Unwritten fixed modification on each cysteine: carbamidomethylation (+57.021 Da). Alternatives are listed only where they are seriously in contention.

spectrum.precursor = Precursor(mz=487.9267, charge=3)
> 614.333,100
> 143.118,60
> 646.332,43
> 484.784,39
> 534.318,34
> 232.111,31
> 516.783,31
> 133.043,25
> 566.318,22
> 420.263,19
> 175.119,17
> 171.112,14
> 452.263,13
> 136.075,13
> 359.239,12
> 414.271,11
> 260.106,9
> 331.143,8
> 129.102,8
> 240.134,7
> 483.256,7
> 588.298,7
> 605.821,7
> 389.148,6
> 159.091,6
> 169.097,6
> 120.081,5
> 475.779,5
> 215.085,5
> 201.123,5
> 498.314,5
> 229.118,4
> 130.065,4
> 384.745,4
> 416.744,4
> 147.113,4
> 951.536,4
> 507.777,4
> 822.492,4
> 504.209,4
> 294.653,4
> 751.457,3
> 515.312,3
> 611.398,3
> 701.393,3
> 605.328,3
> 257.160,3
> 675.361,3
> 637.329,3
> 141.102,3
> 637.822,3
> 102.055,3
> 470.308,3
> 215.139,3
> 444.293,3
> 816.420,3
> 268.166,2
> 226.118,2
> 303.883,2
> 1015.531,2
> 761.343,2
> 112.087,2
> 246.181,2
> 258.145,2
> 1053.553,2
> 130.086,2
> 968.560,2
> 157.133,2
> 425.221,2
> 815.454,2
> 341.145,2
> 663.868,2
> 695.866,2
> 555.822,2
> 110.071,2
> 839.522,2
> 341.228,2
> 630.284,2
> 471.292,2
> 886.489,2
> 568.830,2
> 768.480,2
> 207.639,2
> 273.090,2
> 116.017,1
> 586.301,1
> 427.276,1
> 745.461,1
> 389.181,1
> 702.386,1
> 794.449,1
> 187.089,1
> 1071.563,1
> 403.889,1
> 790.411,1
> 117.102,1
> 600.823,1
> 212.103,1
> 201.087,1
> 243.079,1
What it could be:
* AVCVEAGM[Oxidation]IALRR: 0.99
Modifications: oxidation on M8; Molecular formula: C60H108N20O18S2; Monoisotopic mass: 1460.7592 Da; Share of listed intensity explained: 65%; Bonds covered: 7 of 12; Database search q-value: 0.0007; Protein match: 26S proteasome regulatory subunit 6A (PSMC3, P17980); Residues: 398-410; Taxon: Homo sapiens; Observed mass: 1460.758 Da; Stretches of unproven order: G7-R12
Peak annotations: 614.333 = y11-CH4SO++; 143.118 = a2+; 646.332 = y11++; 484.784 = y9-CH4SO++; 534.318 = y10-CH4SO++; 516.783 = y9++; 133.043 = C(cam) immonium; 566.318 = y10++; 420.263 = y8-CH4SO++; 175.119 = y1+; 171.112 = b2+; 452.263 = y8++; 331.143 = b3+; 389.148 = int CVE; 498.314 = y4-NH3+; 384.745 = y7-CH4SO++; 416.744 = y7++; 507.777 = y9-H2O++; 611.398 = y5-NH3+; 637.329 = y11-H2O++; 637.822 = y11-NH3++; 102.055 = E immonium; 1015.531 = y9-NH3+; 112.087 = R-NH3 immonium; 968.560 = y9-CH4SO+; 815.454 = y7-NH3+; 663.868 = y12-CH4SO++; 695.866 = y12++; 839.522 = y8-CH4SO+; 341.228 = int ALR; 630.284 = b6+; 886.489 = y8-NH3+; 768.480 = y7-CH4SO+; 427.276 = y3-NH3+
Further peaks fit a co-eluting peptide: KEPGAYDWTPAVK [z=3] - 147.113 = y1+; 246.181 = y2+; 258.145 = b2+; 414.271 = y4+; 483.256 = b5+; 701.393 = y6+; 761.343 = b7+; 816.420 = y7+

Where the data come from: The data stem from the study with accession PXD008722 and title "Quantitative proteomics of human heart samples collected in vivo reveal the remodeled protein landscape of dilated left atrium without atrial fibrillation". Sample organism: Homo sapiens. The sample: material: right atrium biopsy; clinical group: mitral valve regurgitation; fraction: 9. The peptides result from digestion with trypsin. How were the spectra acquired? On Q Exactive, using HCD.